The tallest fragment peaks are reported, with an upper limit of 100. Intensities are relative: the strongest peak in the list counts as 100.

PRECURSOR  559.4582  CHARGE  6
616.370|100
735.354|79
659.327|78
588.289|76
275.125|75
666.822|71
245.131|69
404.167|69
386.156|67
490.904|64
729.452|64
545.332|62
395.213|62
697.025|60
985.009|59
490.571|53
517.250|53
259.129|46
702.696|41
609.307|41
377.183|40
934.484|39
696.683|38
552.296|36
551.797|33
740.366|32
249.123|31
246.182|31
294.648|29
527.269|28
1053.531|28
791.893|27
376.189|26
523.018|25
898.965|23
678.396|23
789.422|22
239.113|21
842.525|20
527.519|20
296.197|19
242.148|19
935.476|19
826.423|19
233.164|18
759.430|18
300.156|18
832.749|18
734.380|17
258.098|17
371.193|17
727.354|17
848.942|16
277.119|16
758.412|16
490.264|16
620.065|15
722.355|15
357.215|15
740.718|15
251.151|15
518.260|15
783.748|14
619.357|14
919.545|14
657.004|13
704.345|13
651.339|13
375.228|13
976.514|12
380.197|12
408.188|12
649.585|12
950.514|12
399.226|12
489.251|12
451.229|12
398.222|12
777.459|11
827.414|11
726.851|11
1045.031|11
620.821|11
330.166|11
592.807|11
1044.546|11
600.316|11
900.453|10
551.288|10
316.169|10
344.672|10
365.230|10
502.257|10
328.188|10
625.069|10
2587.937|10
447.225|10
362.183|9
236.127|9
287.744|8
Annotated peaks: {"789.422": "y6", "395.213": "y6++", "502.257": "y8++ +VD", "551.797": "y9++ +V", "609.307": "y10++ +D", "666.822": "y11++ +D", "735.354": "y12++ +H", "490.571": "y12+++", "791.893": "y13++ +L", "898.965": "y15++ +TL", "934.484": "y16++ +A", "985.009": "y17++ +T", "657.004": "y17+++", "1053.531": "y18++ +H", "702.696": "y18+++", "275.125": "b2 +HH", "404.167": "b3 +E", "517.250": "b4 +L", "259.129": "b4++", "588.289": "b5 +A", "294.648": "b5++", "659.327": "b6 +A", "330.166": "b6++", "386.156": "b3-H2O", "239.113": "int HT", "242.148": "int AAV", "251.151": "int IH", "277.119": "int EF", "328.188": "int VVE", "376.189": "int VEF", "399.226": "int AVVE", "451.229": "int HELA", "490.904": "y12+++ 13C", "552.296": "y9++ 13C"}
Matches:
* HHELAAVVEFIHTATLLHDDVVDESELRR (0.99)
Modifications: none
Calculated mass: 3350.7008 Da
Error: +1.4 ppm
Cleavages seen: 16 of 28
Neutral mass: 3350.706 Da
Probable second peptide in the scan: TFQLYSPLIAGIEVK (3+, m/z 560.32): y2 246.182, b2 249.123, b3 377.183, b4 490.264, y5 545.332, y6 616.370, y7 729.452, b6 740.366

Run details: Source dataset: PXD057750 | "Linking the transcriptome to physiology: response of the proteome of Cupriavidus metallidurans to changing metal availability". Species sampled: Cupriavidus metallidurans CH34. Sample details: medium: Tris-buffered mineral salt medium with sodium gluconate. Digestion was done with trypsin. Measured on Orbitrap Exploris 480 (HCD).